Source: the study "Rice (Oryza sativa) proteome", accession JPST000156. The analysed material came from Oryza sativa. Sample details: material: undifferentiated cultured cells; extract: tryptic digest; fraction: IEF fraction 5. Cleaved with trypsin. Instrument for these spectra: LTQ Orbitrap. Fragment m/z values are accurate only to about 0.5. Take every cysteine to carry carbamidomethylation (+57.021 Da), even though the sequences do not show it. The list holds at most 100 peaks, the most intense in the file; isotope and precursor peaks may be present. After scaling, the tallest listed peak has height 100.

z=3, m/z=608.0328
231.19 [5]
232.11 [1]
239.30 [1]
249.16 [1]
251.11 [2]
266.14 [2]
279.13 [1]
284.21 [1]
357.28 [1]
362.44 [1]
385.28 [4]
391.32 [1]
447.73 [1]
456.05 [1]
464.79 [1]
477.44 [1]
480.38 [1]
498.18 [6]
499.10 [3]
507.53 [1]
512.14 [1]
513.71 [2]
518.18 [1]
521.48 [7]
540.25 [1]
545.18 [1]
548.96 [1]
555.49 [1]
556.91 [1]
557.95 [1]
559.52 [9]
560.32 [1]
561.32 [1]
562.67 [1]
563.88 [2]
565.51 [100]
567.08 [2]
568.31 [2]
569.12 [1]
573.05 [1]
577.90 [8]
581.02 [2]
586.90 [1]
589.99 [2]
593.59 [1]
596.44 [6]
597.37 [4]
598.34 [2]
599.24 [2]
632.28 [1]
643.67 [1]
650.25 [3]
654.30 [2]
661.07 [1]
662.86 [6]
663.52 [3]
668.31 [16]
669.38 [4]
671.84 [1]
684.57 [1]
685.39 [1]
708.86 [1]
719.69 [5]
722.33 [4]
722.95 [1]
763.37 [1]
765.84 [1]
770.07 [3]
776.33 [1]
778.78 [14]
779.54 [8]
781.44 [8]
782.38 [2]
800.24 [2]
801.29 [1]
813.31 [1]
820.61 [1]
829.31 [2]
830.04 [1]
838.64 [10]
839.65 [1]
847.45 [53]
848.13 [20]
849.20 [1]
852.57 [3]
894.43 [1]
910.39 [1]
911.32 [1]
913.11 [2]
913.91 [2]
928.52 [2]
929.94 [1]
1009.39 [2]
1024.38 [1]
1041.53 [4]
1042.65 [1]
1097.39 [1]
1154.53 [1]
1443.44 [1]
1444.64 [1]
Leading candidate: KHLTGIYDLIAVLTHK
Confidence: 99%
Chemical formula: C85H140N22O22
Calculated mass: 1821.0513 Da
Error: +13.9 ppm
Explained intensity: 64%
Backbone bonds with an ion: 7 of 15
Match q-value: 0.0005
Precursor neutral mass: 1821.077 Da
Peak identities: y(3) 385.28, y(4) 498.18, y(4) iso1 499.10, b(9)++ 521.48, b(15)+++ or y(15)-H2O+++ 559.52, y(15)+++ 565.51, b(10)++ or y(10)-H2O++ 577.90, y(6) 668.31, y(6) iso1 669.38, b(13)++ 719.69, y(13)++ 722.33, y(14)++ 778.78, y(7) 781.44, y(7) iso1 782.38, b(15)++ or y(15)-H2O++ 838.64, y(15)++ 847.45, b(9) 1041.53, b(9) iso1 1042.65